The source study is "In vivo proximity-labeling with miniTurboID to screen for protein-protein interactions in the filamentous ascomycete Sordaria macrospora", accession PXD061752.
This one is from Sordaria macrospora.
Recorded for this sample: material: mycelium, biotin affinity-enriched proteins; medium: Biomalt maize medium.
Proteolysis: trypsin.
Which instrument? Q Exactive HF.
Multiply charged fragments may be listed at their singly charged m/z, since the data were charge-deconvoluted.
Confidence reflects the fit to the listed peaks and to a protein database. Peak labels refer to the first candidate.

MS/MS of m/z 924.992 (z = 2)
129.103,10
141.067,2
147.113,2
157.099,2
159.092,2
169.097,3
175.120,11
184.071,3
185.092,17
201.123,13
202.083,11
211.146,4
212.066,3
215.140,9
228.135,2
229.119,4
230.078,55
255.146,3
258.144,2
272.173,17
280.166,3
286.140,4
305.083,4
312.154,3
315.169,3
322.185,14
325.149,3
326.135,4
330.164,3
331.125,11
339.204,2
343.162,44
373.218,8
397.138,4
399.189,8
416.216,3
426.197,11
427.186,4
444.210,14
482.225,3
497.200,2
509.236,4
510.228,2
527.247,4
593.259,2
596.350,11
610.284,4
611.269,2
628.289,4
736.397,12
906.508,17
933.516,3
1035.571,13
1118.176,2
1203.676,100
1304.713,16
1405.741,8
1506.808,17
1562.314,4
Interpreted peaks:
| m/z | ion |
|---|---|
| 175.120 | y1 +R |
| 272.173 | y2 +P |
| 373.218 | y3 +T |
| 736.397 | y6 +SYL |
| 906.508 | y8 +GI |
| 1203.676 | y11 +PSL |
| 1304.713 | y12 +T |
| 1506.808 | y14 +TT |
| 230.078 | b2 +ND |
| 343.162 | b3 +I |
| 444.210 | b4 +T |
| 255.146 | y2-17 |
| 212.066 | b2-18 |
| 325.149 | b3-18 |
| 326.135 | b3-17 |
| 426.197 | b4-18 |
| 427.186 | b4-17 |
| 527.247 | b5-18 |
| 628.289 | b6-18 |
| 202.083 | a2 |
| 315.169 | a3 |
| 416.216 | a4 |
| 157.099 | int. PS-28 |
| 185.092 | int. PS |
| 201.123 | int. SL |
| 215.140 | int. IT |
| 229.119 | int. DI |
| 258.144 | int. SLG |
| 286.140 | int. TPS |
| 312.154 | int. DIT-18 |
| 330.164 | int. DIT |
Candidate sequences:
#1 NDITTTPSLGISYLTPR - 99%
Molecular formula: C81H133N21O28; Calculated mass: 1847.9629 Da; Bonds covered: 10 of 16; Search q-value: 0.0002; Protein: Uncharacterized protein (SMACR_02523, A0A8S8ZLI7); Residues: 446-462; Organism: Sordaria macrospora; Order not fixed by the main ion series: N1-D2, P7-L9, G10-I11, S12-L14